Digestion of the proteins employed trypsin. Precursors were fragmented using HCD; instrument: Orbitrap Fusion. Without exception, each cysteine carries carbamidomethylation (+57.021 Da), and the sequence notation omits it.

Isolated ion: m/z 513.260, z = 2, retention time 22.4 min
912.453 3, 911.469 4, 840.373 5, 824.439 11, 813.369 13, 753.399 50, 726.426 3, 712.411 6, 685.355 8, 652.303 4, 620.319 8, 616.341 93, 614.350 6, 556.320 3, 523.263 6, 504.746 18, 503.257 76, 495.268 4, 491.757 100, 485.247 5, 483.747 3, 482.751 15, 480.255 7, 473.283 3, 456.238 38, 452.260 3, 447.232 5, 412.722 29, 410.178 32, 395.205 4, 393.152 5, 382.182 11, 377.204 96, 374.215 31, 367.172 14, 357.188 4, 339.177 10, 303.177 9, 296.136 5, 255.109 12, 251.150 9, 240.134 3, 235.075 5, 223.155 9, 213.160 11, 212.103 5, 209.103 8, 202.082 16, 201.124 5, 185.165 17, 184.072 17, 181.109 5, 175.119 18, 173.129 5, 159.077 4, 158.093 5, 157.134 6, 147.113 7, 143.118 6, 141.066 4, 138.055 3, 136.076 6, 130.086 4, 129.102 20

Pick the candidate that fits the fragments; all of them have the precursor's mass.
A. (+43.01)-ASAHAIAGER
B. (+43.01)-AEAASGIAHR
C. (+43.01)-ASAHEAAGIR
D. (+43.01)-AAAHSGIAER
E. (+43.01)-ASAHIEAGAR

Answer: E ((+43.01)-ASAHIEAGAR). Ion matches (b and y): 10 for A, 3 for B, 10 for C, 3 for D and 15 for E.

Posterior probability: 85%
Peak identities:
141.07 → internal-SA-H2O
158.09 → y1-NH3
159.08 → internal-SA
175.12 → y1
181.11 → internal-AH-CO
184.07 → b2-H2O
202.08 → b2
209.10 → internal-AH
223.16 → internal-HI-CO
251.15 → internal-HI
255.11 → b3-H2O
296.14 → internal-SAH
303.18 → y3
357.19 → y4-NH3
374.22 → y4
377.20 → y7 2+
382.18 → a4
410.18 → b4
412.72 → y8 2+
447.23 → y9-H2O 2+
456.24 → y9 2+
485.25 → y5-H2O
495.27 → a5
503.26 → y5
504.75 → p-NH3 2+
523.26 → b5
616.34 → y6
652.30 → b6
753.40 → y7
824.44 → y8
911.47 → y9